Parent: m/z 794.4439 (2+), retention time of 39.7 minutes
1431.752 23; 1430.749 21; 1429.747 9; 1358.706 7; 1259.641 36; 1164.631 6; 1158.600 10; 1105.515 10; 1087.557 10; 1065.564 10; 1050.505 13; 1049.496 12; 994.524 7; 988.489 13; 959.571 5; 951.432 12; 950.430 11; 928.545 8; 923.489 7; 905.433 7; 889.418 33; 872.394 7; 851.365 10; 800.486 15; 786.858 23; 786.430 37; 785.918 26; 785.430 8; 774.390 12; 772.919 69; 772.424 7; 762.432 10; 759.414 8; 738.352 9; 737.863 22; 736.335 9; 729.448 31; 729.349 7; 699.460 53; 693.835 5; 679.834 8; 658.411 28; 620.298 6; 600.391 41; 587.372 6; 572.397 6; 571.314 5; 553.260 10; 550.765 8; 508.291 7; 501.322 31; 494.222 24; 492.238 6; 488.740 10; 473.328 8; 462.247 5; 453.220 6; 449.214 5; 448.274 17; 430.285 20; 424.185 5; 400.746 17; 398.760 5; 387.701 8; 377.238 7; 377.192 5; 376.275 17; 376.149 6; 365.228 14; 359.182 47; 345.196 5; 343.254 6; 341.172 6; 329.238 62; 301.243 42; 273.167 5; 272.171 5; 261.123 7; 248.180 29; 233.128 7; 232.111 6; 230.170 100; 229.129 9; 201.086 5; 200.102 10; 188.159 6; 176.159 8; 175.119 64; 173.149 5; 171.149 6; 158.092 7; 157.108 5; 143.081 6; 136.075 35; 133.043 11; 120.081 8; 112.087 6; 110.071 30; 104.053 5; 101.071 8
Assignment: (+229.16)-VTAVVPYYGYAR
Reliability: confident, 99%
Mods: a TMT 6/10/11-plex tag on the N-terminus; Error: +4.6 ppm; Measured neutral mass: 1586.873 Da; Stretches of unproven order: P6-Y7, Y8-A11
Annotation:
| m/z | ion |
|---|---|
| 230.170 | tag ion |
| 175.119 | y1 |
| 329.238 | b1 |
| 699.460 | b5 |
| 301.243 | a1 |
| 600.391 | b4 |
| 1259.641 | y11 |
| 136.075 | immonium Y |
| 889.418 | y7 |
| 501.322 | b3 |
| 785.918 | parent-17^2 |
| 430.285 | b2 |
| 988.489 | y8 |
| 1087.557 | y9 |
| 1158.600 | y10 |
| 229.129 | y2-17 |
| 473.328 | a3 |
| 785.430 | parent-18^2 |
| 158.092 | y1-17 |
| 872.394 | y7-17 |
| 112.087 | immonium R-17 |
| 572.397 | a4 |
| 157.108 | y1-18 |
| 449.214 | y4-17 |
| 959.571 | b7 |
| 424.185 | internal PYY |

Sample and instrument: This sample is of Oceanidesulfovibrio marinus origin. Sample conditions: run type: fraction series; strain: CS1; material: cells. Digestion protease: trypsin. Instrument used: Q Exactive Plus. Fragmentation used: HCD.